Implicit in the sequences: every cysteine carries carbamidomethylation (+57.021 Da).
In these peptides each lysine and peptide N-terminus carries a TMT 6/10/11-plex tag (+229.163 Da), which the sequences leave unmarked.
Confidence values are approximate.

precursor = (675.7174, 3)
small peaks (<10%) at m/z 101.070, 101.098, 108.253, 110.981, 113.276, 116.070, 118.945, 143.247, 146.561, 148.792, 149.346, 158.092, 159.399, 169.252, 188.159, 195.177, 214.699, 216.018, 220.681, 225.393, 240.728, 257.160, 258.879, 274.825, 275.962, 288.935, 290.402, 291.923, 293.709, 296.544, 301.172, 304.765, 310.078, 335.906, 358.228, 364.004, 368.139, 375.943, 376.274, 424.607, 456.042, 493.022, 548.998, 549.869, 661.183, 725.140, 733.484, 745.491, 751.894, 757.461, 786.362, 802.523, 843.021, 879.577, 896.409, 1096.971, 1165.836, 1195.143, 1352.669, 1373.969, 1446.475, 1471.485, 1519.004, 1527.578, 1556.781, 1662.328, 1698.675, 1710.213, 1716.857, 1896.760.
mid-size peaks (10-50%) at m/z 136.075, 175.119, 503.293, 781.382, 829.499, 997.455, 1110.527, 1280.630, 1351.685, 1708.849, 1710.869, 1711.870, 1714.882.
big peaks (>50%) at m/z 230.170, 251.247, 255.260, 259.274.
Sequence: SKAGLLTDYDTQVR
Reliability: near certain
Modified residues: only the fixed ones
Precursor mass error: -0.2 ppm
Bond coverage: 8 of 13
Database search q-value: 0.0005
Species: Mytilus galloprovincialis
Peak labels: {"imm. Q": 101.070, "imm. Y": 136.075, "y1-NH3": 158.092, "y1": 175.119, "tag ion": 230.170, "y2-NH3": 257.160, "y4": 503.293, "b3": 745.491, "y6": 781.382, "b4": 802.523, "y7": 896.409, "y8": 997.455, "y12": 1351.685}

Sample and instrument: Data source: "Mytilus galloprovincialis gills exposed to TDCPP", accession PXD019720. Sample: Mytilus galloprovincialis. Conditions of this sample: run type: fraction series; material: gills; mixed conditions: control, solvent control (acetone) and TDCPP 10 µg/L at 7 and 28 days; extract: high pH reversed-phase peptide fraction; fraction: fraction 5. Digestion enzyme: trypsin. The measurements were made on LTQ Orbitrap Elite.